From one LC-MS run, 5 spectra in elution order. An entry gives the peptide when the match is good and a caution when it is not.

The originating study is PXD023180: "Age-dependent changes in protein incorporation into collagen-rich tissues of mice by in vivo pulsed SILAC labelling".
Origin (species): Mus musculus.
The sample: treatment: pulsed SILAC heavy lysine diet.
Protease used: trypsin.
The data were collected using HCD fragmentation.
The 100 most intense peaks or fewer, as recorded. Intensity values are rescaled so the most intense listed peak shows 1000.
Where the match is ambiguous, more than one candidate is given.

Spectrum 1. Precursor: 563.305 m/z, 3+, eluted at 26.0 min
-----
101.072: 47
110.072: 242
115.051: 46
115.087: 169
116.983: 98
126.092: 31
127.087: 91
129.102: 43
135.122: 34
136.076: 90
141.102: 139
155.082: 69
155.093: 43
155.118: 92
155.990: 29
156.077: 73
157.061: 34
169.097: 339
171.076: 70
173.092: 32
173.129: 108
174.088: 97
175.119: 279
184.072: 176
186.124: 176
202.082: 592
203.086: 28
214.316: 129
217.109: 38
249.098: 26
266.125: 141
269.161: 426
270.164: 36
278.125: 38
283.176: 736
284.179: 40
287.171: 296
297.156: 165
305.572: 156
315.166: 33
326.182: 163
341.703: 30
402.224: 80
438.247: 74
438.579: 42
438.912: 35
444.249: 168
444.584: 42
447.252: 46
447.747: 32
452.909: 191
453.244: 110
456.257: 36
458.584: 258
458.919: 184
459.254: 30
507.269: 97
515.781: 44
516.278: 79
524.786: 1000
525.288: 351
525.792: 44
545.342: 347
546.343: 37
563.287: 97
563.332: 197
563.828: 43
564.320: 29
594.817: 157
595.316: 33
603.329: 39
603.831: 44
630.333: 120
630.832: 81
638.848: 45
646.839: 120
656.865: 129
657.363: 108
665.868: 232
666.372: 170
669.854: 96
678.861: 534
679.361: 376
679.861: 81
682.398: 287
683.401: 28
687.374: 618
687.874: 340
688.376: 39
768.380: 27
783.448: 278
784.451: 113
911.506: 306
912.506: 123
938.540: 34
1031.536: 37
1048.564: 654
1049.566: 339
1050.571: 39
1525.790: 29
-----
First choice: GGSLPAR(cit)HQTHGSLLR
Est. probability: 90%
Bonds covered: 11 of 15; Measured neutral mass: 1686.893 Da
Ion assignments: 175.119 y(1); 545.342 y(5); 682.398 y(6); 341.703 y(6)++; 783.448 y(7); 911.506 y(8); 456.257 y(8)++; 1048.564 y(9); 524.786 y(9)++; 603.329 y(10)++; 638.848 y(11)++; 687.374 y(12)++; 525.288 y(14)+++; 115.051 b(2); 202.082 b(3); 315.166 b(4); 447.252 y(8)-H2O++; 447.747 y(8)-NH3++; 1031.536 y(9)-NH3; 515.781 y(9)-H2O++; 516.278 y(9)-NH3++; 594.817 y(10)-NH3++; 630.333 y(11)-NH3++; 678.861 y(12)-NH3++; 184.072 b(3)-H2O; 297.156 b(4)-H2O; 174.088 a(3); 287.171 a(4); 141.102 internal-PA-CO; 169.097 internal-PA; 266.125 internal-HQ; 326.182 internal-PAR(cit); 101.072 imm. Q; 110.072 imm. H; 203.086 b(3) isotope; 546.343 y(5) isotope; 595.316 y(10)-NH3++ isotope; 603.831 y(10)++ isotope; 630.832 y(11)-NH3++ isotope; 679.361 y(12)-NH3++ isotope; 679.861 y(12)-NH3++ 2nd isotope; 683.401 y(6) isotope; 687.874 y(12)++ isotope; 688.376 y(12)++ 2nd isotope; 784.451 y(7) isotope; 912.506 y(8) isotope; 1049.566 y(9) isotope; 1050.571 y(9) 2nd isotope

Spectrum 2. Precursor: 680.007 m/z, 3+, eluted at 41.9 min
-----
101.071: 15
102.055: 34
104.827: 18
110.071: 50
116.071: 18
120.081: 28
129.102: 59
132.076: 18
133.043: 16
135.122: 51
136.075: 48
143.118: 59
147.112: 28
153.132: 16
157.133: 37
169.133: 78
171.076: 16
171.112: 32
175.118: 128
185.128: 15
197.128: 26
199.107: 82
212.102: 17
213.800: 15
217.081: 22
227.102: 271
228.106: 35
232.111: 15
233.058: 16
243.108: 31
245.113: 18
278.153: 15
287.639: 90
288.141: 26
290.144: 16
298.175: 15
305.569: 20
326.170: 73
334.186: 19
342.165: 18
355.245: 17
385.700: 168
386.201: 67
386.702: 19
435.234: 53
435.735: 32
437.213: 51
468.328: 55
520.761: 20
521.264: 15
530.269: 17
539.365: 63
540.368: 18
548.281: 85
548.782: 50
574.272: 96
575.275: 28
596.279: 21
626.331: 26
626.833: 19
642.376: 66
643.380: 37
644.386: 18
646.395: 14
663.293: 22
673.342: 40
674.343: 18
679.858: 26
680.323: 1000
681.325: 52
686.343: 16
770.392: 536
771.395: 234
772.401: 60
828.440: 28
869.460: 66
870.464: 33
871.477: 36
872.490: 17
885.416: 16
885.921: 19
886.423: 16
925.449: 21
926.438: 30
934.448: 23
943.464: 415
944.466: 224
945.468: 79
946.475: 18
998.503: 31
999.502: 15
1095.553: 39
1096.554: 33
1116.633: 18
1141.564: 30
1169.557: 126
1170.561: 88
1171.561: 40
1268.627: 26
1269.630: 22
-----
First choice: RVVIACEGDPEVPVHFDR
Est. probability: 90%
Bonds covered: 14 of 17; Measured neutral mass: 2036.999 Da
Ion assignments: 175.118 y(1); 290.144 y(2); 437.213 y(3); 574.272 y(4); 287.639 y(4)++; 673.342 y(5); 770.392 y(6); 385.700 y(6)++; 869.460 y(7); 435.234 y(7)++; 998.503 y(8); 1095.553 y(9); 548.281 y(9)++; 355.245 b(3); 468.328 b(4); 539.365 b(5); 642.376 b(6); 828.440 b(8); 943.464 b(9); 520.761 b(10)++; 1169.557 b(11); 1268.627 b(12); 120.081 b(2)-NH3++; 925.449 b(9)-H2O; 926.438 b(9)-NH3; 1141.564 a(11); 157.133 internal-IA-CO; 169.133 internal-VP-CO; 185.128 internal-IA; 197.128 internal-VP; 199.107 internal-PE-CO; 227.102 internal-PE; 233.058 internal-CE; 326.170 internal-PEV; 334.186 internal-PVH; 596.279 internal-PVHFD; 102.055 imm. E; 110.071 imm. H; 228.106 internal-PE isotope; 288.141 y(4)++ isotope; 386.201 y(6)++ isotope; 386.702 y(6)++ 2nd isotope; 435.735 y(7)++ isotope; 521.264 b(10)++ isotope; 540.368 b(5) isotope; 548.782 y(9)++ isotope; 575.275 y(4) isotope; 643.380 b(6) isotope; 644.386 b(6) 2nd isotope; 674.343 y(5) isotope; 771.395 y(6) isotope; 772.401 y(6) 2nd isotope; 870.464 y(7) isotope; 944.466 b(9) isotope; 945.468 b(9) 2nd isotope; 946.475 b(9) 3rd isotope; 999.502 y(8) isotope; 1096.554 y(9) isotope; 1170.561 b(11) isotope; 1171.561 b(11) 2nd isotope; 1269.630 b(12) isotope

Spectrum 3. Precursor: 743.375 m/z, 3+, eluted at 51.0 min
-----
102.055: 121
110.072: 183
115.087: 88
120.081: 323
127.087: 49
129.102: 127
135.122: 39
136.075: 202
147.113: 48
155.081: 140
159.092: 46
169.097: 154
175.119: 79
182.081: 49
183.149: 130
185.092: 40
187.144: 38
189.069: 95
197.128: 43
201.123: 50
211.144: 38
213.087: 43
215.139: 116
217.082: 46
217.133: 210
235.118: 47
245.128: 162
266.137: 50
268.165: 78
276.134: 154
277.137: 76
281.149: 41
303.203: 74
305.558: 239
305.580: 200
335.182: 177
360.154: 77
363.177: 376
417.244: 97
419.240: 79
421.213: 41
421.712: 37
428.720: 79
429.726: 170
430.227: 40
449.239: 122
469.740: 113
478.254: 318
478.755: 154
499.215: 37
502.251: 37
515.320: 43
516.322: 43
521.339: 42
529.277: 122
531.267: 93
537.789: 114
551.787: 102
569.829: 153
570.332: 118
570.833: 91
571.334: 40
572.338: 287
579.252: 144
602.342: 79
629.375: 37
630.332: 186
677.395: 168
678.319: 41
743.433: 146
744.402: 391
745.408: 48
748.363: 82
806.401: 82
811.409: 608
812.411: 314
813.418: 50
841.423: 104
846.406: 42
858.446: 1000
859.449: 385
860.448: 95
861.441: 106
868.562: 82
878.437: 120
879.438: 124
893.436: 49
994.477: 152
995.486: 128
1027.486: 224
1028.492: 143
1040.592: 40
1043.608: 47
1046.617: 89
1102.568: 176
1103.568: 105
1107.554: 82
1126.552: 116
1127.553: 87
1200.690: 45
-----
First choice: YRVPLDNPFVSEPGAHPAVY
Est. probability: 99%
Bonds covered: 10 of 19; Measured neutral mass: 2227.103 Da; Termini: one end was not made by the enzyme
Ion assignments: 182.081 y(1); 281.149 y(2); 449.239 y(4); 811.409 y(8); 1027.486 y(10); 1126.552 y(11); 419.240 b(3); 629.375 b(5); 858.446 b(7); 429.726 b(7)++; 478.254 b(8)++; 1102.568 b(9); 551.787 b(9)++; 841.423 b(7)-NH3; 421.213 b(7)-NH3++; 469.740 b(8)-NH3++; 268.165 internal-PAV; 363.177 internal-PGAH; 531.267 internal-PGAHPA; 102.055 imm. E; 110.072 imm. H; 120.081 imm. F; 136.075 imm. Y; 421.712 b(7)-NH3++ isotope; 430.227 b(7)++ isotope; 478.755 b(8)++ isotope; 812.411 y(8) isotope; 813.418 y(8) 2nd isotope; 859.449 b(7) isotope; 860.448 b(7) 2nd isotope; 1028.492 y(10) isotope; 1103.568 b(9) isotope; 1127.553 y(11) isotope

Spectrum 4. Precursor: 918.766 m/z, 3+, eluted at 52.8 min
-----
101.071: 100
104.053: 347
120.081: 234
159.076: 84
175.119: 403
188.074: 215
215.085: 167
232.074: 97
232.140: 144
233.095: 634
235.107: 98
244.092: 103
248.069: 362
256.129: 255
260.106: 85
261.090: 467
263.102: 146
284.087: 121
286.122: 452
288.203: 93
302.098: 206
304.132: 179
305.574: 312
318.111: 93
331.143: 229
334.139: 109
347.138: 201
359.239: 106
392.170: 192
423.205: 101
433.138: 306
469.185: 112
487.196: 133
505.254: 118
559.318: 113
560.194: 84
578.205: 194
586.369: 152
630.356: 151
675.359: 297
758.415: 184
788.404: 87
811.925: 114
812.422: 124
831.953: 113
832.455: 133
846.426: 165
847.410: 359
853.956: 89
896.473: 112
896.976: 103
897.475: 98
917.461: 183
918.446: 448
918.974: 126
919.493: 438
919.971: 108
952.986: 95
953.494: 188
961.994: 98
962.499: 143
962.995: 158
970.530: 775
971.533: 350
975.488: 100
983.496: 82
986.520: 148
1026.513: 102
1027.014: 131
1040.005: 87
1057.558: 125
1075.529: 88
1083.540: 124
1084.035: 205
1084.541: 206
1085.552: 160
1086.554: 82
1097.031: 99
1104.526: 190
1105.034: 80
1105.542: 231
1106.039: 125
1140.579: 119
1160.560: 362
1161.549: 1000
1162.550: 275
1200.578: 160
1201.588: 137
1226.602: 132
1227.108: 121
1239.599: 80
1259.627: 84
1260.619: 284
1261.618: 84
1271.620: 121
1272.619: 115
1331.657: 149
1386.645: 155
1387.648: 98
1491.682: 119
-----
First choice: MEGDLNEMEIQLNHAN(deam)RQAAEAIR
Est. probability: 50%
Not ruled out: MEGDLNEMEIQLNHANR(cit)QAAEAIR 15%; MEGDLNEMEIQLN(deam)HANRQAAEAIR 10%; other 25%
These differ only in where the modification sits.
Measured neutral mass: 2753.276 Da
Ion assignments (first sequence): 175.119 y(1); 288.203 y(2); 359.239 y(3); 559.318 y(5); 630.356 y(6); 758.415 y(7); 983.496 y(17)++; 261.090 b(2); 318.111 b(3); 433.138 b(4); 788.404 y(14)-NH3++; 233.095 a(2); 284.087 internal-EGD-H2O; 302.098 internal-EGD; 101.071 imm. Q; 104.053 imm. M

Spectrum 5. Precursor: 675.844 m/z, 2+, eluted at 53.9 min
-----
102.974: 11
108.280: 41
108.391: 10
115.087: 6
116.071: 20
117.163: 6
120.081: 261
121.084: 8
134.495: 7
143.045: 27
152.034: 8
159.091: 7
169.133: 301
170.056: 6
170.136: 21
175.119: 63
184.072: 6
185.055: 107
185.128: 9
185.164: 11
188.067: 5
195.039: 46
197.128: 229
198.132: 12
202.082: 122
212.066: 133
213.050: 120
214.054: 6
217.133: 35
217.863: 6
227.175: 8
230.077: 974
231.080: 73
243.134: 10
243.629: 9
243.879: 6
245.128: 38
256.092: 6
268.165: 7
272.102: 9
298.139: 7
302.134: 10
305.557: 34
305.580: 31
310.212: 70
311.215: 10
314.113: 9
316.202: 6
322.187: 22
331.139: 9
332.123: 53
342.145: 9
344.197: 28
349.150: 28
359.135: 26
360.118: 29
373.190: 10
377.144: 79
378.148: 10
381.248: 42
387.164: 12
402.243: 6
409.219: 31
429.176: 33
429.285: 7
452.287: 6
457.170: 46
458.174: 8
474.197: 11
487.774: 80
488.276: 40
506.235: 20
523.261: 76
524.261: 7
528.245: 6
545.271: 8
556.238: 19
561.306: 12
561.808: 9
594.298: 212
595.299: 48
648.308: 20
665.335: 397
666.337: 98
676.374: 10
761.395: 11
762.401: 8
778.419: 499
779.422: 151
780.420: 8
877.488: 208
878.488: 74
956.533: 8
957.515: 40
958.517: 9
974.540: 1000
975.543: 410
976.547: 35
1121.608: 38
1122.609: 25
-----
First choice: NN(deam)FPVLAANSFR
Est. probability: 70%
Not ruled out: N(deam)NFPVLAANSFR 30%
These differ only in where the modification sits.
Measured neutral mass: 1349.673 Da
Ion assignments (first sequence): 175.119 y(1); 322.187 y(2); 409.219 y(3); 523.261 y(4); 594.298 y(5); 665.335 y(6); 778.419 y(7); 877.488 y(8); 974.540 y(9); 487.774 y(9)++; 1121.608 y(10); 561.306 y(10)++; 230.077 b(2); 377.144 b(3); 474.197 b(4); 506.235 y(4)-NH3; 648.308 y(6)-NH3; 761.395 y(7)-NH3; 956.533 y(9)-H2O; 957.515 y(9)-NH3; 212.066 b(2)-H2O; 213.050 b(2)-NH3; 359.135 b(3)-H2O; 360.118 b(3)-NH3; 457.170 b(4)-NH3; 556.238 b(5)-NH3; 202.082 a(2); 349.150 a(3); 169.133 internal-PV-CO; 185.128 internal-LA; 197.128 internal-PV; 217.133 internal-FP-CO; 245.128 internal-FP; 310.212 internal-PVL; 344.197 internal-FPV; 381.248 internal-PVLA; 452.287 internal-PVLAA; 120.081 imm. F; 121.084 imm. F isotope; 170.136 internal-PV-CO isotope; 198.132 internal-PV isotope; 214.054 b(2)-NH3 isotope; 231.080 b(2) isotope; 311.215 internal-PVL isotope; 378.148 b(3) isotope; 458.174 b(4)-NH3 isotope; 488.276 y(9)++ isotope; 524.261 y(4) isotope; 561.808 y(10)++ isotope; 595.299 y(5) isotope; 666.337 y(6) isotope; 762.401 y(7)-NH3 isotope; 779.422 y(7) isotope; 780.420 y(7) 2nd isotope; 878.488 y(8) isotope; 958.517 y(9)-NH3 isotope; 975.543 y(9) isotope; 976.547 y(9) 2nd isotope; 1122.609 y(10) isotope